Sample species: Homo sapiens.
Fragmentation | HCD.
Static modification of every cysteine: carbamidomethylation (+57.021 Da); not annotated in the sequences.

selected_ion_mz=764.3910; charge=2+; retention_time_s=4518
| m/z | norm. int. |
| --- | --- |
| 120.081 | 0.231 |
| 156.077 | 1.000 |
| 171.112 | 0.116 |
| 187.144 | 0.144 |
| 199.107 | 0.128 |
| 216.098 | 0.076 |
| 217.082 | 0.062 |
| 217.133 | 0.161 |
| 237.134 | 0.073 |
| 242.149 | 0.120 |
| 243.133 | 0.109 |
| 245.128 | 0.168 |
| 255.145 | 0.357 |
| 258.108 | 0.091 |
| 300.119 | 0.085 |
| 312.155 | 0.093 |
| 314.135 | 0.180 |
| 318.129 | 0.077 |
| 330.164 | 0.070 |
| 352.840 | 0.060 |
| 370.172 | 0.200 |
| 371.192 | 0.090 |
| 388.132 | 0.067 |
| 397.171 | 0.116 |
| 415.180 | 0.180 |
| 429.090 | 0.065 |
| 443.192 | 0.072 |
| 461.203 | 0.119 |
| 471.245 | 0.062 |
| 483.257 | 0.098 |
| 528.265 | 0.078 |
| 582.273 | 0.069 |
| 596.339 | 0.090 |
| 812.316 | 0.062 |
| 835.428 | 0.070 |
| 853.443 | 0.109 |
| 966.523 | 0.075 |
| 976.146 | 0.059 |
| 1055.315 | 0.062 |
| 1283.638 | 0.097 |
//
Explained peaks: y1 +H = 156.077 | y2 +V = 255.145 | y3 +D = 370.172 | y4 +L = 483.257 | y5 +L = 596.339 | y7 +QE = 853.443 | y8 +L = 966.523 | y11 +TDT = 1283.638 | b2 +FP = 245.128 | b4 +TD = 461.203 | y2-H2O = 237.134 | y7-H2O = 835.428 | b4-H2O = 443.192 | a2 = 217.133 | internal-PT-CO = 171.112 | internal-PT = 199.107 | internal-TD = 217.082 | internal-LQ = 242.149 | internal-EL = 243.133 | internal-QE = 258.108 | internal-TDT-H2O = 300.119 | internal-DTL-H2O = 312.155 | internal-PTD = 314.135 | internal-TDT = 318.129 | internal-DTL = 330.164 | internal-LQE = 371.192 | internal-PTDT = 415.180 | internal-ELLD = 471.245 | internal-PTDTL = 528.265 | imm(F) = 120.081
Hits:
1. FPTDTLQELLDVH - 99%
PTMs: none; Precursor mass error: +3.8 ppm; Cleavages seen: 9 of 12; Observed mass: 1526.767 Da